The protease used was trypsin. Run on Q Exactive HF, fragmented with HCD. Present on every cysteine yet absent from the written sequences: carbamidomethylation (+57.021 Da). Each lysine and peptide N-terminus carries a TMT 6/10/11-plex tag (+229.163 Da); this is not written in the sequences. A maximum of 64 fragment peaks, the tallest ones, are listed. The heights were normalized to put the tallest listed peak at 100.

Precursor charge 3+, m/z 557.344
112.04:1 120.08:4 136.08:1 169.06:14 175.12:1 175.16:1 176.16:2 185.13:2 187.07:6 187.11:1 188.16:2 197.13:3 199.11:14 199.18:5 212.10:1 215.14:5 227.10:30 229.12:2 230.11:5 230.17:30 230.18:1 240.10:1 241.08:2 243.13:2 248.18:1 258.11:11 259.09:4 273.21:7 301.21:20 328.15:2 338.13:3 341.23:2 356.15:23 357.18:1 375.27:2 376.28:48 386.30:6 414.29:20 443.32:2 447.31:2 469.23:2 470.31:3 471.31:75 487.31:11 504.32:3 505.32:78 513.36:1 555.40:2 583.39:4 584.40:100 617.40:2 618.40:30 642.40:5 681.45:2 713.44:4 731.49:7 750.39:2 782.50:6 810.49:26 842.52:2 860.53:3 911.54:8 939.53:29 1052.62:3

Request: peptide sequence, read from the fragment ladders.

The precursor has m/z 557.344 and charge 3+, which gives a neutral mass of 1669.010 Da.

y series, read from the C-terminus, beginning at water plus a proton (19.018):
y1 376.28: +357.26 = K(+229.16)
y2 505.32: +129.04 = maybe E
y3 618.40: +113.08 = L/I
y4 731.49: +113.09 = L/I
y5 860.53: +129.04 = E
Spacing between the final y ion and MH+: 809.49 = a stretch of undetermined residues

Take a proton (1.007) as the start and read the b series from the N-terminus:
b1 301.21: +300.20 = A with the terminal +229.16
b2 414.29: +113.08 = L/I
b3 471.31: +57.02 = G
b4 584.40: +113.09 = L/I
b5 681.45: +97.05 = P
b6 810.49: +129.04 = E
b7 939.53: +129.04 = E
b8 1052.62: +113.09 = L/I
Gap between the last b ion and the whole peptide (MH+, less water): 599.39 = a stretch of undetermined residues

So far the sequence reads ALGLPEELL[gap 129.04]K, with masses in place of the unread parts. I and L are not distinguished.

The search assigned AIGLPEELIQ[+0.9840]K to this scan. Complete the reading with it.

Q[+0.9840] accounts for the 129.04 gap (calc. 129.043).
Its calculated mass is 1669.007 Da, and the precursor gives 1669.010.

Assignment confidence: very high
Labelled peaks: 199.11 [int. PE-CO], 215.14 [int. EL-CO], 227.10 [int. PE], 230.17 [whole tag], 241.08 [int. EE-H2O], 243.13 [int. EL], 259.09 [int. EE], 273.21 [a1], 301.21 [b1], 338.13 [int. PEE-H2O], 356.15 [int. PEE], 376.28 [y1], 386.30 [a2], 414.29 [b2], 443.32 [a3], 469.23 [int. LPEE], 471.31 [b3], 487.31 [y2-H2O], 505.32 [y2], 584.40 [b4], 618.40 [y3], 681.45 [b5], 731.49 [y4], 782.50 [a6], 810.49 [b6], 842.52 [y5-H2O], 860.53 [y5], 911.54 [a7], 939.53 [b7], 1052.62 [b8]